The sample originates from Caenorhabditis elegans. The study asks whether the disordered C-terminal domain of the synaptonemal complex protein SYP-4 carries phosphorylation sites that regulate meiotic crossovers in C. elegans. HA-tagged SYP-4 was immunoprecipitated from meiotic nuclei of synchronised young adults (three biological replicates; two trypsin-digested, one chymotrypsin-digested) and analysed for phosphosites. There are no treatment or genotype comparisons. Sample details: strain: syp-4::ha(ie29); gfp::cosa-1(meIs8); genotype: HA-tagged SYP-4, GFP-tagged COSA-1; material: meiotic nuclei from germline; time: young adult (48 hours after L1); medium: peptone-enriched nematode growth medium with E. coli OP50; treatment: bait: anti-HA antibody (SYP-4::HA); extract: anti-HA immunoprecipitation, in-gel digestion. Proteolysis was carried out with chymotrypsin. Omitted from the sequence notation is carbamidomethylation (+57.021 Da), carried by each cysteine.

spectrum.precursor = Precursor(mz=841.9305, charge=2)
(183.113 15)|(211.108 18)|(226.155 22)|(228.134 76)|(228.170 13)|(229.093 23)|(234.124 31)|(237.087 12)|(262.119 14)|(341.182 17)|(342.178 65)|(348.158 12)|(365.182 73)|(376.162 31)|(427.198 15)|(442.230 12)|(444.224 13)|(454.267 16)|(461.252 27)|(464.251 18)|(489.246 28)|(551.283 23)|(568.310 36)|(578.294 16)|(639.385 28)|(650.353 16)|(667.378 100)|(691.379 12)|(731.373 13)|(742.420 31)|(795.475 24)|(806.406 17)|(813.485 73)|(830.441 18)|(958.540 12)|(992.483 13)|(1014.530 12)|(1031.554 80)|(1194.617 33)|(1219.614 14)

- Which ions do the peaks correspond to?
  y1 +W(+31.99) 237.09, y2 +K 365.18, y3 +V 464.25, y4 +N 578.29, y5 +I 691.38, y6 +D 806.41, y8 +PK 1031.55, y9 +Y 1194.62, b2 +LN 228.13, b3 +N 342.18, b4 +F 489.25, b8 992.48, b10 +IN 1219.61, y2-NH3 348.16, y8-NH3 1014.53, b2-NH3 211.11, a4 461.25, internal PK 226.16, internal VK 228.17, internal NN 229.09, internal NF-CO 234.12, internal NF 262.12, internal PKD 341.18, internal NNF 376.16, internal DINV 442.23, internal PKDI 454.27, internal PKDIN 568.31, internal PKDINV 667.38

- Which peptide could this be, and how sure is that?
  {"LNNFYPKDINVKW(+31.99)": "probable"}